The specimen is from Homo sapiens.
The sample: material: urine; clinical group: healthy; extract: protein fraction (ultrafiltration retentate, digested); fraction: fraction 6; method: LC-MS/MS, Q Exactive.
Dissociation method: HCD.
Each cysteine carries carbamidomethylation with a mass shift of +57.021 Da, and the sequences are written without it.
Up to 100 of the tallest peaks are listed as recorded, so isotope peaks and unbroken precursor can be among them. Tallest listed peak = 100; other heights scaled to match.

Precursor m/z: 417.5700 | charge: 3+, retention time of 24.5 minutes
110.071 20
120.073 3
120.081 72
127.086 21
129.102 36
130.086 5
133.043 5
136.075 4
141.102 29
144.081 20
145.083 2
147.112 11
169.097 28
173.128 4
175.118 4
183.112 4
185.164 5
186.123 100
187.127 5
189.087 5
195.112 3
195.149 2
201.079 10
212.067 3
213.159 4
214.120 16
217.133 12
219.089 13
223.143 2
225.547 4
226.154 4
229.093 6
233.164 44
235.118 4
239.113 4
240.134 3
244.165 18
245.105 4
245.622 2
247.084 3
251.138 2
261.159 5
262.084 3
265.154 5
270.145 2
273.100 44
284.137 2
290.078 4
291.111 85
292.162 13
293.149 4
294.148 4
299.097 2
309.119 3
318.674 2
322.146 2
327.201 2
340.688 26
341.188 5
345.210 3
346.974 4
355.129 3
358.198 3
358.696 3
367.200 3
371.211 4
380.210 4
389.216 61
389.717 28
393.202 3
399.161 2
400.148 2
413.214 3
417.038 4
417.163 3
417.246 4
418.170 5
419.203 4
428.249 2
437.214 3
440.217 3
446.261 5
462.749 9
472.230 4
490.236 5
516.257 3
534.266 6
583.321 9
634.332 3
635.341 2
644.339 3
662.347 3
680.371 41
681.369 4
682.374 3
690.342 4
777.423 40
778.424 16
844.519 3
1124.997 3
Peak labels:
147.112	y_1 +K
244.165	y_2 +P
345.210	y_3 +T
446.261	y_4 +T
583.321	y_5 +H
292.162	y_5^2
680.371	y_6 +P
340.688	y_6^2
777.423	y_7 +P
389.216	y_7^2
462.749	y_8^2 +F
214.120	b_2 +NV
327.201	b_3 +L
129.102	y_1-18
130.086	y_1-17
226.154	y_2-18
428.249	y_4-18
380.210	y_7-18^2
186.123	a_2
185.164	internal VL-28
195.112	internal PP
213.159	internal VL
233.164	internal LF-28
235.118	internal PH
239.113	internal HT
261.159	internal LF
437.214	internal PHTT
534.266	internal PPHTT
110.071	Imm-H
120.081	Imm-F
187.127	a_2 13C
341.188	y_6^2 13C
389.717	y_7^2 13C
681.369	y_6 13C
682.374	y_6 13C2
778.424	y_7 13C
Leading candidate: NVLFPPHTTPK, 99%
Modified residues: none | Elemental formula: C59H91N15O15 | Error: +5.0 ppm | Bonds covered: 9 of 10 | Protein match: Phosphatidylcholine-sterol acyltransferase (LCAT, P04180) | Species: Homo sapiens